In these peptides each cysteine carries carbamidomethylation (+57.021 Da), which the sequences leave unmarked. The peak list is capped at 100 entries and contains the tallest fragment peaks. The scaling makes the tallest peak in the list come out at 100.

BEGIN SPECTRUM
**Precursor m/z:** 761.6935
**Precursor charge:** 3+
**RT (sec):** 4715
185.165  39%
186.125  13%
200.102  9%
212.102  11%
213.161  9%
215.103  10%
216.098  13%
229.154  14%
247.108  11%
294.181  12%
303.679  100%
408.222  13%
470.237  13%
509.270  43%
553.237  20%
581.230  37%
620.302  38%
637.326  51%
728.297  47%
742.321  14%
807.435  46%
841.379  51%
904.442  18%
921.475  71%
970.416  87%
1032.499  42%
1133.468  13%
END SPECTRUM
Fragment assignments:
m/z 215.103: b2
m/z 216.098: int TN
m/z 294.181: y2
m/z 408.222: y3
m/z 509.270: y4
m/z 553.237: a5
m/z 581.230: b5
m/z 620.302: y5-NH3
m/z 637.326: y5
m/z 728.297: b6
m/z 807.435: y7
m/z 841.379: b7
m/z 904.442: y8-NH3
m/z 921.475: y8
m/z 970.416: b8
m/z 1032.499: y9-NH3
m/z 1133.468: b9
Best candidate: VDDNHFLEYTQNGLQTNFK
ID confidence: 0.99
Not ruled out: none close
PTMs: none; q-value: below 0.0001; Protein match: SRPBCC family protein (IGS65_007940, A0AAX1K1N2); Residues: 39-57; Protein's organism: Streptococcus mutans; Precursor neutral mass: 2282.059 Da; Order not fixed by the main ion series: V1-D2, D3-H5, T10-Q11, G13-L14, F18-K19

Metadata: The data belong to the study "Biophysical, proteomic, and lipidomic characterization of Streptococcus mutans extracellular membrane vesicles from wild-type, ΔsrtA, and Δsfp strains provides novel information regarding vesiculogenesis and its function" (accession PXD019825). Sample species: Streptococcus mutans serotype C. The sample: material: cytoplasmic membrane; medium: Terleckyj defined medium; genotype: wild type. enzyme=trypsin. Analysis was carried out on Q Exactive HF.